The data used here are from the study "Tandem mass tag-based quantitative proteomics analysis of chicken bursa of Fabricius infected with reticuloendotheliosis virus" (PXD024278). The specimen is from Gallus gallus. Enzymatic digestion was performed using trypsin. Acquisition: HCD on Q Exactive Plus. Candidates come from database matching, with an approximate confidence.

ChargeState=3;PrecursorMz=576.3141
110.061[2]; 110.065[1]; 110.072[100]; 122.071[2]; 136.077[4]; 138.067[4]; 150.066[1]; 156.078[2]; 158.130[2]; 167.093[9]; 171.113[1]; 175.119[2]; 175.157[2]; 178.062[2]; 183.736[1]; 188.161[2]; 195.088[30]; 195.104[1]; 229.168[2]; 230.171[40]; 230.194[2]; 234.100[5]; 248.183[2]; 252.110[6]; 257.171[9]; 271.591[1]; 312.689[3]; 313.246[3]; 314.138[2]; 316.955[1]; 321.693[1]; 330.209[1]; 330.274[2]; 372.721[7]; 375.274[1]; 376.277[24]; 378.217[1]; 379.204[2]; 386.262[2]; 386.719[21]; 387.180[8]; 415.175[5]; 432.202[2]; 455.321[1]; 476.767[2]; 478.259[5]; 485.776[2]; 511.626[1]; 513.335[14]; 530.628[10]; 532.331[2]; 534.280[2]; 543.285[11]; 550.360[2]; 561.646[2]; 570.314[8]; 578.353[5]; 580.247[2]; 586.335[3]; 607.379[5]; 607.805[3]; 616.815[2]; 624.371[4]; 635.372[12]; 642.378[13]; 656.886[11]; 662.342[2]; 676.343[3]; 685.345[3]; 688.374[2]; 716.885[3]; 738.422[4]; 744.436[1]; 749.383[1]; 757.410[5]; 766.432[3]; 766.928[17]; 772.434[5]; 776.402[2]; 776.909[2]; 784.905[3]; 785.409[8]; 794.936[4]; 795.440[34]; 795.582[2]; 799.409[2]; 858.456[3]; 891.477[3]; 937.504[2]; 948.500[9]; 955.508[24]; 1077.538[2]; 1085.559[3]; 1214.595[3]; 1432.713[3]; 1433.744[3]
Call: HGGYK[TMT6plex]PTDEHK[TMT6plex]
Estimated confidence: 99%
Modified residues: a TMT 6/10/11-plex tag on K5 and a TMT 6/10/11-plex tag on K11; Formula: C71[13C]8H121N19[15N]2O22; Monoisotopic mass: 1725.9204 Da; Precursor error: +0.0 ppm; Explained intensity: 78%; Cleavages seen: 10 of 10; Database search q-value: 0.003; Protein: Creatine kinase B-type (CKB, P05122)
Interpreted peaks:
mz,ion
376.277,y1
513.335,y2
257.171,y2++
642.378,y3
321.693,y3++
757.410,y4
379.204,y4++
858.456,y5
955.508,y6
478.259,y6++
656.886,y7++
738.422,y8++
766.928,y9++
795.440,y10++
530.628,y10+++
195.088,b2
252.110,b3
415.175,b4
772.434,b5
386.719,b5++
485.776,b7++
1085.559,b8
543.285,b8++
1214.595,b9
607.805,b9++
624.371,y3-H2O
312.689,y3-H2O++
937.504,y6-H2O
234.100,b3-H2O
476.767,b7-H2O++
534.280,b8-H2O++
167.093,a2
387.180,a4
744.436,a5
570.314,parent-H2O+++
314.138,internal PTD
455.321,internal K[TMT6plex]P
578.353,internal GYK[TMT6plex]
635.372,internal GGYK[TMT6plex]
110.072,imm(H)
136.077,imm(Y)
230.171,tag ion